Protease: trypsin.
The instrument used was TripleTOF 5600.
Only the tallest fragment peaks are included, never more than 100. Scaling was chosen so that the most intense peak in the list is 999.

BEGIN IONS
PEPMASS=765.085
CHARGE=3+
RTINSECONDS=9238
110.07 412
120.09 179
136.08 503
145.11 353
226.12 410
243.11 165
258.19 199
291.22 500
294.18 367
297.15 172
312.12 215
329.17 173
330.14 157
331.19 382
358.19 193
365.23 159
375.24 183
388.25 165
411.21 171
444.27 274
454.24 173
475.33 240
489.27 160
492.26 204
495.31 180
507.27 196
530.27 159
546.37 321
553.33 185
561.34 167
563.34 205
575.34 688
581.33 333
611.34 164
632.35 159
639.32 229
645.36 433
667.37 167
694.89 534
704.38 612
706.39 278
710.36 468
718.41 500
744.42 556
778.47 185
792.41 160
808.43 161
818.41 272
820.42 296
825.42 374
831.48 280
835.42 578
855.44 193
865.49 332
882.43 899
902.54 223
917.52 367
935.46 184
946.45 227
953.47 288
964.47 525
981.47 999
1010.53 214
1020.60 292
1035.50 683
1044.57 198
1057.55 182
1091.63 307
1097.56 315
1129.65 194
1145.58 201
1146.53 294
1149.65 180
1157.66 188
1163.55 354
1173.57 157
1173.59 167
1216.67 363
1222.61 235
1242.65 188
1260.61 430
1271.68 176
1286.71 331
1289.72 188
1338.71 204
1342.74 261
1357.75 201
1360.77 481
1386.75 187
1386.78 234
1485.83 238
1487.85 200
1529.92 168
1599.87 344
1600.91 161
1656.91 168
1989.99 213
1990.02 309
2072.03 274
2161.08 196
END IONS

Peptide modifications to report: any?
Yes, as follows: an iTRAQ 4-plex tag on the N-terminus, oxidation on M3 and an iTRAQ 4-plex tag on K20.

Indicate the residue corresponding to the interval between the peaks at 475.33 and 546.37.
Observed difference: 71.04. Matching residue: alanine (A). Residue mass: 71.04.

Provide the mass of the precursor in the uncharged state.
By the relation M = (m/z − 1.00728) × 3, M is 2292.233 Da.

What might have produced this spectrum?
(itraq4)-ISM(ox)FADGVPLTVALGDAALK(itraq4)
P(correct): 0.99

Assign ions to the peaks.
258.19 b1, 291.22 y1, 475.33 y3, 492.26 b3, 546.37 y4, 639.32 b4, 710.36 b5, 718.41 y6, 818.41 b7-CH4SO, 882.43 b7, 902.54 y8, 953.47 a8, 981.47 b8, 1173.59 b10-H2O
Apparently also in the isolation window: (itraq4)-WIHEPVRLNVVIEAPQAEMESIISR (4+), giving 444.27 b2, 575.34 y5, 581.33 b3, 964.47 y8, 1035.50 y9, 1487.85 b11